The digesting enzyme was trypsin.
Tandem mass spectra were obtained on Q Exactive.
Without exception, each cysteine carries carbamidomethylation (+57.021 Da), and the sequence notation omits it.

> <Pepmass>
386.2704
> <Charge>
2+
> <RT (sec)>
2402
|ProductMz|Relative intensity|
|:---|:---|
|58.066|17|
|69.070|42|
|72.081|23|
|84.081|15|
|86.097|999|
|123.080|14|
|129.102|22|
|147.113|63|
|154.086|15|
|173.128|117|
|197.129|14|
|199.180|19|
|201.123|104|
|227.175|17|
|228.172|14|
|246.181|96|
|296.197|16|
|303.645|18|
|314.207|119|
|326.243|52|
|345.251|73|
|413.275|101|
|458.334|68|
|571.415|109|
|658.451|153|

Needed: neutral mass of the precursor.
A neutral mass of 770.526 Da follows from (m/z − 1.00728) × 2.

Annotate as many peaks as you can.
mz,ion
147.113,y1
246.181,y2
345.251,y3
458.334,y4
571.415,y5
658.451,y6
201.123,b2
314.207,b3
129.102,y1-H2O
228.172,y2-H2O
296.197,b3-H2O
173.128,a2
199.180,int. LI-CO
227.175,int. LI
326.243,int. LIV
413.275,int. SLIV
72.081,immonium V
84.081,immonium K-NH3
86.097,immonium L/I

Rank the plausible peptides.
ISLIVVK
Confidence: confident

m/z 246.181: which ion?
m/z 246.181, ion y2, the last 2 residues (VK), charge 1+.

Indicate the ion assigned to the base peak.
The ion at m/z 86.097 is immonium L/I, corresponding to the immonium ion of leucine or isoleucine.

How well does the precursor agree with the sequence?
The calculated m/z comes out at 386.2706, for an error of -0.4 ppm.